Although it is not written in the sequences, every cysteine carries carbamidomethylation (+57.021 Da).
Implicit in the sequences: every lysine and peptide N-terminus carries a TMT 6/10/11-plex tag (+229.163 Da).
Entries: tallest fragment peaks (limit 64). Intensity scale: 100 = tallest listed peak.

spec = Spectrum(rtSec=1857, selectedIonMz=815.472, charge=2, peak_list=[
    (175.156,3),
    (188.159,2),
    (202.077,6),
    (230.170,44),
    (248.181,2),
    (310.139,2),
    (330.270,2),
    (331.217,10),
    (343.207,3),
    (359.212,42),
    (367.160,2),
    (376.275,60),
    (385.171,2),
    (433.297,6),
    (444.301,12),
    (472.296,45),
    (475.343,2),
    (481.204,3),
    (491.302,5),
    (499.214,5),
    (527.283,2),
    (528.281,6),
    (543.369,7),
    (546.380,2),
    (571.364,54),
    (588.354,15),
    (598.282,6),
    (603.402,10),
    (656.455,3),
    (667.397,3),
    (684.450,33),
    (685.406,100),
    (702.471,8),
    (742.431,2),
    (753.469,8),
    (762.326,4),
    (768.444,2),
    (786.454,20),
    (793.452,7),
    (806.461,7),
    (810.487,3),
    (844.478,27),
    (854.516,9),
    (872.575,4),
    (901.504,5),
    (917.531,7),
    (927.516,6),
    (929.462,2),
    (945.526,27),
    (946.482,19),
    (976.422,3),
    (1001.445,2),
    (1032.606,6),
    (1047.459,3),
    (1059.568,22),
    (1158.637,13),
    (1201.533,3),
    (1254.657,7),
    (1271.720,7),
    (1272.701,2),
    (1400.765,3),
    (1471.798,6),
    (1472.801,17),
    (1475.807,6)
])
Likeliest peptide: EIVLCTPPDK (90%)
Mods: only the fixed ones | Elemental formula: C67[13C]8H126N14[15N]2O21S | Backbone bonds with an ion: 9 of 9 | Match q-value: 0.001 | Protein match: Histidinol dehydrogenase (hisD, A0AAD0YTN3) | Protein positions: 150-159 | Observed mass: 1628.929 Da | Stretches of unproven order: none
Peak identities:
  376.275 y1+
  491.302 y2+
  588.354 y3+
  685.406 y4+
  786.454 y5+
  946.482 y6+
  1059.568 y7+
  1158.637 y8+
  1271.720 y9+
  359.212 b1+
  472.296 b2+
  571.364 b3+
  684.450 b4+
  844.478 b5+
  945.526 b6+
  1254.657 b9+
  667.397 y4-H2O+
  768.444 y5-H2O+
  929.462 y6-NH3+
  927.516 b6-H2O+
  331.217 a1+
  444.301 a2+
  543.369 a3+
  656.455 a4+
  917.531 a6+
  806.461 p-H2O++
  310.139 int. PPD
  230.170 whole tag

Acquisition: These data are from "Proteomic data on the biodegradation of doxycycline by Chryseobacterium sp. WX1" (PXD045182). Sample species: Chryseobacterium sp. P567. Sample details: strain: WX1; material: cells; time: 24 h; medium: doxycycline degradation medium. Peptides were generated by digestion with trypsin. Which instrument and fragmentation? Orbitrap Exploris 480 and HCD.